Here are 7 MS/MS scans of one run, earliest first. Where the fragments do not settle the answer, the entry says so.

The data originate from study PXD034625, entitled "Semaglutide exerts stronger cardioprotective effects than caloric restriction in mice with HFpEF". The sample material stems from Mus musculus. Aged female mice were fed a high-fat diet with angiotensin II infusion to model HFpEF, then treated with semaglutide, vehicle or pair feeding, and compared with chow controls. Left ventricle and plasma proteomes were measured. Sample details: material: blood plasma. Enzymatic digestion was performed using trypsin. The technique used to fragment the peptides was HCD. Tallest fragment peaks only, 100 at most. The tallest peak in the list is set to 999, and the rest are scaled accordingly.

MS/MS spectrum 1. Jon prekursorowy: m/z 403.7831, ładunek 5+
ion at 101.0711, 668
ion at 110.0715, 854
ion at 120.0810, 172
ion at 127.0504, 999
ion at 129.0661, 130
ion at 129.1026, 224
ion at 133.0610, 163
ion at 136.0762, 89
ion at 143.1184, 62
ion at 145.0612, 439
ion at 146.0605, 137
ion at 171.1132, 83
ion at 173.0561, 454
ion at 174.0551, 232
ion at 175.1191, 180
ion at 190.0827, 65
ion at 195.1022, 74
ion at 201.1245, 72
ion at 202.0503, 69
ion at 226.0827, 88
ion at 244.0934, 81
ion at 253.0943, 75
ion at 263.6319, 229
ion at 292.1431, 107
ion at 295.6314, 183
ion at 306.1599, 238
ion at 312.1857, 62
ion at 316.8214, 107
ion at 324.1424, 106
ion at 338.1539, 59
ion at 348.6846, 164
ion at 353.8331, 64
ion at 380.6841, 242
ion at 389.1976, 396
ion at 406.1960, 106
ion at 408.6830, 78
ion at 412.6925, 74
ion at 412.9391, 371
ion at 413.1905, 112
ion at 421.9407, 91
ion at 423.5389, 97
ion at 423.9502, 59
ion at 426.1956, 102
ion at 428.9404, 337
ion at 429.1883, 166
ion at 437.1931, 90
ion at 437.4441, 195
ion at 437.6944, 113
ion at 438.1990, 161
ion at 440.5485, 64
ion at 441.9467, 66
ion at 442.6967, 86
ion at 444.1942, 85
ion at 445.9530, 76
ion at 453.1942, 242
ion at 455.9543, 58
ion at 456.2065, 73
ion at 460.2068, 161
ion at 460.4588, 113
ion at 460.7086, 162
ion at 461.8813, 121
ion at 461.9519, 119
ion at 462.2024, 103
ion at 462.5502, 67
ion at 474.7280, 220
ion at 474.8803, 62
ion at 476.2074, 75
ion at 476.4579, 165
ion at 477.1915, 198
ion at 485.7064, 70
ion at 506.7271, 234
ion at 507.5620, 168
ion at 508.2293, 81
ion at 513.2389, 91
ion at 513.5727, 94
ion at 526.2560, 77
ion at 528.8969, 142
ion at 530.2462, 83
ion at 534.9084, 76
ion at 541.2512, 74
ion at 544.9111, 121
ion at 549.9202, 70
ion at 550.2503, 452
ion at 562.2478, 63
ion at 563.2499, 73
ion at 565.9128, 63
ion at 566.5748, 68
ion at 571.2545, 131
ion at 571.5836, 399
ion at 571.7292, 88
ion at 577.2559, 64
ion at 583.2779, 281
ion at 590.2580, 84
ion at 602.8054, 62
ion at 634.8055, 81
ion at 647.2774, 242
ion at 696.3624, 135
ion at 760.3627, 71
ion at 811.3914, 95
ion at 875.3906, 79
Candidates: {"IGDQW(diox)DKQHDLGHM(ox)MR": 0.75, "IGDQW(diox)DKQHDLGHMM(ox)R": 0.05}
Peak identities, taking the likeliest candidate: 175.1191 [y1 +R], 306.1599 [y2 +M], 453.1942 [y3 +M(ox)], 590.2580 [y4 +H], 295.6314 [y4++], 647.2774 [y5 +G], 324.1424 [y5++], 760.3627 [y6 +L], 380.6841 [y6++], 506.7271 [y8++ +HD], 338.1539 [y8+++], 634.8055 [y10++ +KQ], 423.5389 [y10+++], 461.8813 [y11+++ +D], 577.2559 [y13+++ +QW(diox)], 171.1132 [b2 +IG], 875.3906 [b7], 438.1990 [b7++], 389.1976 [y3-CH4SO], 526.2560 [y4-CH4SO], 263.6319 [y4-CH4SO++], 583.2779 [y5-CH4SO], 292.1431 [y5-CH4SO++], 696.3624 [y6-CH4SO], 348.6846 [y6-CH4SO++], 811.3914 [y7-CH4SO], 474.7280 [y8-CH4SO++], 602.8054 [y10-CH4SO++], 562.2478 [b9-NH3++], 143.1184 [a2], 462.2024 [internal W(diox)DK], 101.0711 [imm. Q], 110.0715 [imm. H]

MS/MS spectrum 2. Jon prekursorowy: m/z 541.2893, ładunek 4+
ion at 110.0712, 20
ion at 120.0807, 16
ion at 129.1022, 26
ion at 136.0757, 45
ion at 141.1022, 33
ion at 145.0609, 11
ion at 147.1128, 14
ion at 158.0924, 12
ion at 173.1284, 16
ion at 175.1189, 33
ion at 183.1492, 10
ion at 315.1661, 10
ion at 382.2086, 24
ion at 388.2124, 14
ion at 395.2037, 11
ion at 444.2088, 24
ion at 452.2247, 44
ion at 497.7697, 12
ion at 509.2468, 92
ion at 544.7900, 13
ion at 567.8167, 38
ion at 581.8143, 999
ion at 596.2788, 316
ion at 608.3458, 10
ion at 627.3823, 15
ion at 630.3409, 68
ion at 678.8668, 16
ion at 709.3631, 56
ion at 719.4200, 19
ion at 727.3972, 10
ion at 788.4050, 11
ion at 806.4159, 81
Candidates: {"KE(cam)EPPSLRPAPPPISGGGYR": 0.40, "(cam)-KEEPPSLRPAPPPISGGGYR": 0.20, "K(cam)EEPPSLRPAPPPISGGGYR": 0.10}
Peak identities, taking the likeliest candidate: 175.1189 [y1 +R], 395.2037 [y3 +GY], 452.2247 [y4 +G], 509.2468 [y5 +G], 596.2788 [y6 +S], 709.3631 [y7 +I], 806.4159 [y8 +P], 315.1661 [b2 +KE(cam)], 444.2088 [b3 +E], 497.7697 [b8++], 581.8143 [b10++ +PA], 388.2124 [b10+++], 630.3409 [b11++ +P], 678.8668 [b12++ +P], 727.3972 [b13++ +P], 158.0924 [y1-NH3], 788.4050 [y8-H2O], 145.0609 [internal SG], 136.0757 [imm. Y]

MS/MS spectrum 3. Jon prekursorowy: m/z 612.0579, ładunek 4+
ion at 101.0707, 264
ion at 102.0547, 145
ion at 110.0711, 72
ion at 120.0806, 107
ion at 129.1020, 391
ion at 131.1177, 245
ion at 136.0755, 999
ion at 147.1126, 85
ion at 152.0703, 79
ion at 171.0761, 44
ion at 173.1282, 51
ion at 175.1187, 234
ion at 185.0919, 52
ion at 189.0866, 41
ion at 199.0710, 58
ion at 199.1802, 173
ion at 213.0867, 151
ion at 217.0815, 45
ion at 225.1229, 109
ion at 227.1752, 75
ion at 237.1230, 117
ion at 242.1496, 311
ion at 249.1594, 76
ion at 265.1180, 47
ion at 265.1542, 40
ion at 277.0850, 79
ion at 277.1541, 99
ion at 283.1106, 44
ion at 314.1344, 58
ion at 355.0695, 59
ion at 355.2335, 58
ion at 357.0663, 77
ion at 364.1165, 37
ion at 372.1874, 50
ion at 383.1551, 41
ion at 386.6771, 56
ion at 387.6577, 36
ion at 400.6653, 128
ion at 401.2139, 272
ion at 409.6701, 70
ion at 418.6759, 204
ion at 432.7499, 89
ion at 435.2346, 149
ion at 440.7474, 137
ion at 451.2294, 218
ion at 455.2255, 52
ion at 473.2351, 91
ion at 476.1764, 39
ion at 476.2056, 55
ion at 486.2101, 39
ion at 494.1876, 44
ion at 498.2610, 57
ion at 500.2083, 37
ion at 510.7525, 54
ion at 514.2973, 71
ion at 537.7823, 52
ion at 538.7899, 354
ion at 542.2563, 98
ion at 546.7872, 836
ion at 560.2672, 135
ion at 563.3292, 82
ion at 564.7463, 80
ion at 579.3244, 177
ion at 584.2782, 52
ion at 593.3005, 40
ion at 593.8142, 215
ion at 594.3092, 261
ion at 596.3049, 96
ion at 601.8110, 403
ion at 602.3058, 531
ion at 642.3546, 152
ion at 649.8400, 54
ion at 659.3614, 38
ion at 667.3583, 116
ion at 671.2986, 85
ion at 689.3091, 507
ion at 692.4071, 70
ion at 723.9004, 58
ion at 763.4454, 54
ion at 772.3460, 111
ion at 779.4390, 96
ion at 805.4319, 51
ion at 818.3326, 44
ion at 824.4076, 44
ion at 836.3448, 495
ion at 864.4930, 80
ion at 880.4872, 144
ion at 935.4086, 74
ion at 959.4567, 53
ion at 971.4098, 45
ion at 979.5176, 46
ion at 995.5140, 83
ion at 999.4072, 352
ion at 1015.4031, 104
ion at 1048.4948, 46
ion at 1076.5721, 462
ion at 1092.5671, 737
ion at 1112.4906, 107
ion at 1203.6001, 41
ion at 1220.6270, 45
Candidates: {"KGGETSEM(ox)YLIQPDTSIKP(ox)YR": 0.70}
Peak identities: 175.1187 [y1 +R], 451.2294 [y3 +P(ox)Y], 579.3244 [y4 +K], 692.4071 [y5 +I], 779.4390 [y6 +S], 880.4872 [y7 +T], 440.7474 [y7++], 995.5140 [y8 +D], 498.2610 [y8++], 1092.5671 [y9 +P], 546.7872 [y9++], 1220.6270 [y10 +Q], 667.3583 [y11++ +I], 723.9004 [y12++ +L], 805.4319 [y13++ +Y], 372.1874 [b4], 473.2351 [b5 +T], 237.1230 [b5++], 560.2672 [b6 +S], 689.3091 [b7 +E], 836.3448 [b8 +M(ox)], 418.6759 [b8++], 999.4072 [b9 +Y], 500.2083 [b9++], 1112.4906 [b10 +L], 537.7823 [y9-H2O++], 1203.6001 [y10-NH3], 601.8110 [y10-H2O++], 602.3058 [y10-NH3++], 455.2255 [b5-H2O], 542.2563 [b6-H2O], 671.2986 [b7-H2O], 772.3460 [b8-CH4SO], 818.3326 [b8-H2O], 409.6701 [b8-H2O++], 935.4086 [b9-CH4SO], 1048.4948 [b10-CH4SO], 971.4098 [a9], 171.0761 [internal TS-H2O], 185.0919 [internal PD-CO], 189.0866 [internal TS], 199.0710 [internal SE-H2O], 199.1802 [internal LI-CO], 213.0867 [internal PD], 217.0815 [internal SE], 227.1752 [internal LI], 242.1496 [internal IQ], 249.1594 [internal YL-CO], 277.0850 [internal EM(ox)], 277.1541 [internal YL], 314.1344 [internal PDT], 355.2335 [internal LIQ], 364.1165 [internal SEM(ox)], 101.0707 [imm. Q], 102.0547 [imm. E], 136.0755 [imm. Y]

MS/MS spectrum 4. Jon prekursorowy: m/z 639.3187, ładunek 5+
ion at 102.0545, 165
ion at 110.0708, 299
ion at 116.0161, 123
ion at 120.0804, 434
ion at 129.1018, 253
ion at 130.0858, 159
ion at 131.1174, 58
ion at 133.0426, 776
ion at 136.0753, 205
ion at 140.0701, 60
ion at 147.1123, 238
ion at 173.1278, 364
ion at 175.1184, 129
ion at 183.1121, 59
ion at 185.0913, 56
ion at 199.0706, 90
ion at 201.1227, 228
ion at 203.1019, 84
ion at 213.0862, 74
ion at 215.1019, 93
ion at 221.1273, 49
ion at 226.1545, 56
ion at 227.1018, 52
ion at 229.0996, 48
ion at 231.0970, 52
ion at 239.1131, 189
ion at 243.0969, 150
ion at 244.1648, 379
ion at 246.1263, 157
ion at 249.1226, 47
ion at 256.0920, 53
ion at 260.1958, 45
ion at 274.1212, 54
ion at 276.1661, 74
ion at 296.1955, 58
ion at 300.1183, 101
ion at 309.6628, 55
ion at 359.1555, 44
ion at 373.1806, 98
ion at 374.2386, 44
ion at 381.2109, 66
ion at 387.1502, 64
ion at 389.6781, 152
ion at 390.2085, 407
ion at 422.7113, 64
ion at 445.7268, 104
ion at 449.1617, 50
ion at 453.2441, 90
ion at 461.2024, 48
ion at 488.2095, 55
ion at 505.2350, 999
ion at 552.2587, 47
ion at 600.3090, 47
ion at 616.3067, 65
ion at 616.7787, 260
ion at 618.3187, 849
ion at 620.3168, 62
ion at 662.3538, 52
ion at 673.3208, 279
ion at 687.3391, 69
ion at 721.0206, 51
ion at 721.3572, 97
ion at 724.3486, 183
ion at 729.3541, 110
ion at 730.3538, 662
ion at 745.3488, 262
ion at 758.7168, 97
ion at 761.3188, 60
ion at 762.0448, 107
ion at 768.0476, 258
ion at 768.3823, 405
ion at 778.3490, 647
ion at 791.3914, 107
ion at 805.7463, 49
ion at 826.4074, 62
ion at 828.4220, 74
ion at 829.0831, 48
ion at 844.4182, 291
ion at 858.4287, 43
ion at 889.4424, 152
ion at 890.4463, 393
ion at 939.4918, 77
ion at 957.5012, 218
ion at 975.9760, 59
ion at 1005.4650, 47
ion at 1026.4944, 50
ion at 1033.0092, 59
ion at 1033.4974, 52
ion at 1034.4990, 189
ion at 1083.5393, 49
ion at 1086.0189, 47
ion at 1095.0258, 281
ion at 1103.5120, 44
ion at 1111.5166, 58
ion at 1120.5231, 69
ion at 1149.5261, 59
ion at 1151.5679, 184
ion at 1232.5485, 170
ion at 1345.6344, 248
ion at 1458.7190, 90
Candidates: no reliable match

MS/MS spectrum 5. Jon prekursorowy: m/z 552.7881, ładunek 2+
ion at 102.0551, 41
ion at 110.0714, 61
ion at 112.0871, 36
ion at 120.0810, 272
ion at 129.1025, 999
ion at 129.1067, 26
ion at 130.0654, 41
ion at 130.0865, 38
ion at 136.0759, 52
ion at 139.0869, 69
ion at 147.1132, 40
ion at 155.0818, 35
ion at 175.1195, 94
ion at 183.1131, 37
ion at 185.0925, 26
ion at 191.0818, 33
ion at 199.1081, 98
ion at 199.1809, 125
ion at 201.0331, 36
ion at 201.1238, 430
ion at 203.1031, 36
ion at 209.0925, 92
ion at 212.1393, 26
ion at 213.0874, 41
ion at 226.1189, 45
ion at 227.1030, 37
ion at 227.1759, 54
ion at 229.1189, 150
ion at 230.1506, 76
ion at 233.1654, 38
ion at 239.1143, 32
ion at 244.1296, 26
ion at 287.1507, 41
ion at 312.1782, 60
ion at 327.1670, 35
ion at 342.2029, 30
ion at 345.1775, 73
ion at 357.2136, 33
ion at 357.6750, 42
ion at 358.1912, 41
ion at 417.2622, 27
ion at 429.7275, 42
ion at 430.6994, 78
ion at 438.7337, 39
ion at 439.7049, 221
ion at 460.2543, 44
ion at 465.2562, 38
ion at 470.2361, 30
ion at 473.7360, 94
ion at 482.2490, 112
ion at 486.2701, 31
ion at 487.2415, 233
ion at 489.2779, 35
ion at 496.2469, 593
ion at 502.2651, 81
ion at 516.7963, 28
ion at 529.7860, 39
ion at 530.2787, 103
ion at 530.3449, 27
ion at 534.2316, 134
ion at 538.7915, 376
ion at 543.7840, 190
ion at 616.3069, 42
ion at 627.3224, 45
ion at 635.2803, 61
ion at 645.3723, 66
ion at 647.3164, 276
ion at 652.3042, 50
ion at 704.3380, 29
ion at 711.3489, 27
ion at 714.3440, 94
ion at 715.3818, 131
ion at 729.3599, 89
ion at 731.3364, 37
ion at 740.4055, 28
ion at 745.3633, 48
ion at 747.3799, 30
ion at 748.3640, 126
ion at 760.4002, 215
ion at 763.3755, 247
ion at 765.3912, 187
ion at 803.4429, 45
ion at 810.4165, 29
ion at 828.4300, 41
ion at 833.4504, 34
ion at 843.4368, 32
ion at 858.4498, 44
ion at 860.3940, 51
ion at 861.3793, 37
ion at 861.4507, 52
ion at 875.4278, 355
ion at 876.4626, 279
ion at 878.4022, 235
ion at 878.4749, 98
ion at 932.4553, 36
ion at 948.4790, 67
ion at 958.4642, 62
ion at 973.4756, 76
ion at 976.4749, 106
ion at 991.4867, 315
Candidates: {"DLLFRDDT(-h2o)K": 0.70, "LDLFRDDT(-h2o)K": 0.20}
Peak identities, taking the likeliest candidate: 147.1132 [y1 +K], 230.1506 [y2 +T(-h2o)], 345.1775 [y3 +D], 616.3069 [y5 +RD], 763.3755 [y6 +F], 876.4626 [y7 +L], 438.7337 [y7++], 229.1189 [b2 +DL], 342.2029 [b3 +L], 645.3723 [b5 +FR], 760.4002 [b6 +D], 875.4278 [b7 +D], 958.4642 [b8 +T(-h2o)], 129.1025 [y1-H2O], 130.0865 [y1-NH3], 212.1393 [y2-H2O], 327.1670 [y3-H2O], 745.3633 [y6-H2O], 858.4498 [y7-H2O], 429.7275 [y7-H2O++], 486.2701 [y8-H2O++], 201.1238 [a2], 543.7840 [prec-H2O++], 417.2622 [internal LFR], 530.3449 [internal LLFR], 534.2316 [internal FRDD], 112.0871 [imm. R-NH3], 120.0810 [imm. F]

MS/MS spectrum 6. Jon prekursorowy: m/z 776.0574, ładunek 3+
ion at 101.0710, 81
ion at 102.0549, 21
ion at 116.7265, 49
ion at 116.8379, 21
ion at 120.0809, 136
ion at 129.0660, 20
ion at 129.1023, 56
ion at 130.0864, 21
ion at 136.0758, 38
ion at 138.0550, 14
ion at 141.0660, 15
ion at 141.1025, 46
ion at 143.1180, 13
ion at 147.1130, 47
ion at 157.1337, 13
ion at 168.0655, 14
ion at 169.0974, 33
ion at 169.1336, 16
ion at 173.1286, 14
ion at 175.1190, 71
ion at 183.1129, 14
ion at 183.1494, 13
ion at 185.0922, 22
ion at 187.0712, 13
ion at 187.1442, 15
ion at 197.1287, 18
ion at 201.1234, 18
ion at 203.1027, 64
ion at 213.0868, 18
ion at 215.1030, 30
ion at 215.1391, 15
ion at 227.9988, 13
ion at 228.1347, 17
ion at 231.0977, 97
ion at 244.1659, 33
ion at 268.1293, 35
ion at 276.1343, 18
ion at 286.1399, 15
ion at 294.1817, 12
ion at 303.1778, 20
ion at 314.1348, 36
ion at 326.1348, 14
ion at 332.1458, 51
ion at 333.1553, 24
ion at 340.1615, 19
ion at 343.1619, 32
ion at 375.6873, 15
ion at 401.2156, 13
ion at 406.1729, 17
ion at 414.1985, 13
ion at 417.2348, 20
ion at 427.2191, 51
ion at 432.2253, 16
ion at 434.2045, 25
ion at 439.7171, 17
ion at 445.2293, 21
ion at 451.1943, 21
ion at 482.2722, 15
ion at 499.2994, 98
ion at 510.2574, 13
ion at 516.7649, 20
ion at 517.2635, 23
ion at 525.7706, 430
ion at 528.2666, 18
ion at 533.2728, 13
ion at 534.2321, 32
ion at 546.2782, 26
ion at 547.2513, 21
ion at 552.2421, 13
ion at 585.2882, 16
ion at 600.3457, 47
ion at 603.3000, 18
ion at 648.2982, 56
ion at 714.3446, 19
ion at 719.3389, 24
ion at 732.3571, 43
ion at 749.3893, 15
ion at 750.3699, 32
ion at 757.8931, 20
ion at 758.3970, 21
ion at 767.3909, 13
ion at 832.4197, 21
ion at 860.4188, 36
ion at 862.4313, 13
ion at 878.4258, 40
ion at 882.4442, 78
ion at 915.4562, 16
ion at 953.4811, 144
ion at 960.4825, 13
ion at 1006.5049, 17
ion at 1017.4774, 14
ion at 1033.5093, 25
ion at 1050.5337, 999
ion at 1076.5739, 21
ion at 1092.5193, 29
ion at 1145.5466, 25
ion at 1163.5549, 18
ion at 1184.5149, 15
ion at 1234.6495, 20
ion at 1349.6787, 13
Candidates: {"TETITGFQVDAIPAN(-nh3)GQTPVQR": 0.50, "TETITGFQVDAIPANGQ(-nh3)TPVQR": 0.25}
Peak identities, taking the likeliest candidate: 175.1190 [y1 +R], 303.1778 [y2 +Q], 499.2994 [y4 +PV], 600.3457 [y5 +T], 882.4442 [y8 +N(-nh3)GQ], 953.4811 [y9 +A], 1050.5337 [y10 +P], 525.7706 [y10++], 1234.6495 [y12 +AI], 1349.6787 [y13 +D], 231.0977 [b2 +TE], 332.1458 [b3 +T], 445.2293 [b4 +I], 546.2782 [b5 +T], 603.3000 [b6 +G], 750.3699 [b7 +F], 878.4258 [b8 +Q], 1092.5193 [b10 +VD], 1163.5549 [b11 +A], 482.2722 [y4-NH3], 1033.5093 [y10-NH3], 516.7649 [y10-H2O++], 213.0868 [b2-H2O], 314.1348 [b3-H2O], 427.2191 [b4-H2O], 528.2666 [b5-H2O], 585.2882 [b6-H2O], 732.3571 [b7-H2O], 860.4188 [b8-H2O], 1145.5466 [b11-H2O], 203.1027 [a2], 417.2348 [a4], 141.1025 [internal PA-CO], 169.0974 [internal PA], 169.1336 [internal PV-CO], 187.0712 [internal DA], 187.1442 [internal TI-CO], 197.1287 [internal PV], 215.1030 [internal VD], 215.1391 [internal TI], 228.1347 [internal QV], 276.1343 [internal FQ], 286.1399 [internal VDA], 333.1553 [internal GFQ], 343.1619 [internal QVD], 414.1985 [internal QVDA], 432.2253 [internal GFQV], 434.2045 [internal TGFQ], 451.1943 [internal PAN(-nh3)GQ], 552.2421 [internal PAN(-nh3)GQT], 101.0710 [imm. Q], 102.0549 [imm. E], 120.0809 [imm. F], 517.2635 [y10-H2O++ 13C]

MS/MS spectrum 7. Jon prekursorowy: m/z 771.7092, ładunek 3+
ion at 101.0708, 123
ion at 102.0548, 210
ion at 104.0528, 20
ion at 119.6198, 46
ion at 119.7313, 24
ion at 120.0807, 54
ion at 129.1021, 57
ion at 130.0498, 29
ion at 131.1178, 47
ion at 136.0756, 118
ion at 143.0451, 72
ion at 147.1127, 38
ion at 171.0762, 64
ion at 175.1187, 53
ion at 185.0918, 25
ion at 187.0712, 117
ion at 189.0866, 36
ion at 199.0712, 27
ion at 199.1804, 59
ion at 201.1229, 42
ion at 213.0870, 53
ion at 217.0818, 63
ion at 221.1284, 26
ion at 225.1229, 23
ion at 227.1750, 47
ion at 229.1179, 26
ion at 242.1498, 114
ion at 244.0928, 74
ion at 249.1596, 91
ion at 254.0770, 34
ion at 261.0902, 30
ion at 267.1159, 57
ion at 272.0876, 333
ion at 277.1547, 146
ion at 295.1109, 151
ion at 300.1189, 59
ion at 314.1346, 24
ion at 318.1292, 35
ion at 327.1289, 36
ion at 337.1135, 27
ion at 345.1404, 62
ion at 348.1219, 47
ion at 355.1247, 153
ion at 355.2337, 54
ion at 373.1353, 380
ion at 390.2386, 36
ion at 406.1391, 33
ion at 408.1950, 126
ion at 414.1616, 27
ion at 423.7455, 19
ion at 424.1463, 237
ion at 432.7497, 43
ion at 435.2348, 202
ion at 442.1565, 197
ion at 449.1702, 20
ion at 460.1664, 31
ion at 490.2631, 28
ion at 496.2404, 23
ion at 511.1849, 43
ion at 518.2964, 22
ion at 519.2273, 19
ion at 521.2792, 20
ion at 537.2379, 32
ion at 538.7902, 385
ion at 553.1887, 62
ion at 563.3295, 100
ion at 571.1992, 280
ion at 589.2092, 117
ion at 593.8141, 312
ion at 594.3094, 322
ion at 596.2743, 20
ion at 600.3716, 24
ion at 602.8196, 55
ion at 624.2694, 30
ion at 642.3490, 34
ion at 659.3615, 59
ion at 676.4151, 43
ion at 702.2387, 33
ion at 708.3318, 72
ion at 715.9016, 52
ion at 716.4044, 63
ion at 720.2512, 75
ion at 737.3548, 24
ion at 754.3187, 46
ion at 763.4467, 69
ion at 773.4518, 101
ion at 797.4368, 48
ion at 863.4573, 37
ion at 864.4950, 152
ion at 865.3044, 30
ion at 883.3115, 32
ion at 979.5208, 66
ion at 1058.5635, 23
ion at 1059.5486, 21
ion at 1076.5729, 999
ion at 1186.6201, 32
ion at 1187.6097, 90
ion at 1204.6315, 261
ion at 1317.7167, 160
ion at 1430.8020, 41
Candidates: {"(fo)-GGETSEMYLIQPDTSIKPYR": 0.85}
Modifications: formylation on the N-terminus; Mass error: +2.7 ppm; Intensity explained: 87%; Backbone bonds with an ion: 17 of 19; Protein's organism: Mus musculus; Order taken from the database: G1-G2, P18-Y19
Peak identities: 175.1187 [y1 +R], 435.2348 [y3 +PY], 563.3295 [y4 +K], 676.4151 [y5 +I], 763.4467 [y6 +S], 864.4950 [y7 +T], 432.7497 [y7++], 979.5208 [y8 +D], 490.2631 [y8++], 1076.5729 [y9 +P], 538.7902 [y9++], 1204.6315 [y10 +Q], 602.8196 [y10++], 1317.7167 [y11 +I], 659.3615 [y11++], 1430.8020 [y12 +L], 715.9016 [y12++], 797.4368 [y13++ +Y], 143.0451 [b2 +(fo)-GG], 272.0876 [b3 +E], 373.1353 [b4 +T], 460.1664 [b5 +S], 589.2092 [b6 +E], 720.2512 [b7 +M], 883.3115 [b8 +Y], 423.7455 [y7-H2O++], 1058.5635 [y9-H2O], 1059.5486 [y9-NH3], 1186.6201 [y10-H2O], 1187.6097 [y10-NH3], 593.8141 [y10-H2O++], 594.3094 [y10-NH3++], 254.0770 [b3-H2O], 355.1247 [b4-H2O], 442.1565 [b5-H2O], 571.1992 [b6-H2O], 702.2387 [b7-H2O], 865.3044 [b8-H2O], 244.0928 [a3], 345.1404 [a4], 171.0762 [internal TS-H2O], 185.0918 [internal PD-CO], 187.0712 [internal GE], 189.0866 [internal TS], 199.0712 [internal SE-H2O], 199.1804 [internal LI-CO], 201.1229 [internal SI], 213.0870 [internal PD], 217.0818 [internal SE], 227.1750 [internal LI], 242.1498 [internal IQ], 249.1596 [internal YL-CO], 261.0902 [internal EM], 267.1159 [internal MY-CO], 277.1547 [internal YL], 295.1109 [internal MY], 300.1189 [internal ETS-H2O], 314.1346 [internal PDT], 318.1292 [internal ETS], 348.1219 [internal SEM], 355.2337 [internal LIQ], 390.2386 [internal YLI], 408.1950 [internal MYL], 449.1702 [internal TSEM], 511.1849 [internal SEMY], 518.2964 [internal YLIQ], 521.2792 [internal MYLI], 537.2379 [internal EMYL], 642.3490 [internal PDTSIK], 101.0708 [imm. Q], 102.0548 [imm. E], 104.0528 [imm. M], 136.0756 [imm. Y], 716.4044 [y12++ 13C]